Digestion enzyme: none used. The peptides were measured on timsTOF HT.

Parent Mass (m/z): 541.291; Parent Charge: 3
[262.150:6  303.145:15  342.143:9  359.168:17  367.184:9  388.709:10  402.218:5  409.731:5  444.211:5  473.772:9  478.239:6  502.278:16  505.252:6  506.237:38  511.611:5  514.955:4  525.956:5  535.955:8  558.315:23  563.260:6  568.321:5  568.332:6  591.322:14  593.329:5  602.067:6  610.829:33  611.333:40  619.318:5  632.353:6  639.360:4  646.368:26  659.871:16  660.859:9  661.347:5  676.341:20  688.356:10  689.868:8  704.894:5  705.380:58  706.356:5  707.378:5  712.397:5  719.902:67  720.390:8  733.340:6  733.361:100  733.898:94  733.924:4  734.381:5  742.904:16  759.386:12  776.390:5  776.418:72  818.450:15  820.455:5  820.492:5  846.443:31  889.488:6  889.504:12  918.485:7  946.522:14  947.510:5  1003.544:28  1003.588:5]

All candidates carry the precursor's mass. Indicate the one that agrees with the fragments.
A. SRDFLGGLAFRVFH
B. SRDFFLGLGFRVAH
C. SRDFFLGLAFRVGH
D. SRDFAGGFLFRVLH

A. b and y ions matched: 22 for A, 5 for B, 6 for C and 5 for D.

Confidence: near certain, 99%
Interpreted peaks:
303.145 y_2
342.143 b_3-NH3
359.168 b_3
367.184 b_7++
388.709 y_6++
402.218 y_3
473.772 y_8++
478.239 a_4
502.278 y_9++
506.237 b_4
558.315 y_4
591.322 a_5
610.829 b_11++
611.333 b_11++ 13C
619.318 b_5
632.353 y_11++
676.341 b_6
688.356 y_5-NH3
689.868 y_12++
705.380 y_5
733.361 b_7
733.898 b_13++
759.386 y_6-NH3
776.418 y_6
818.450 a_8
846.443 b_8
889.504 y_7
946.522 y_8
1003.544 y_9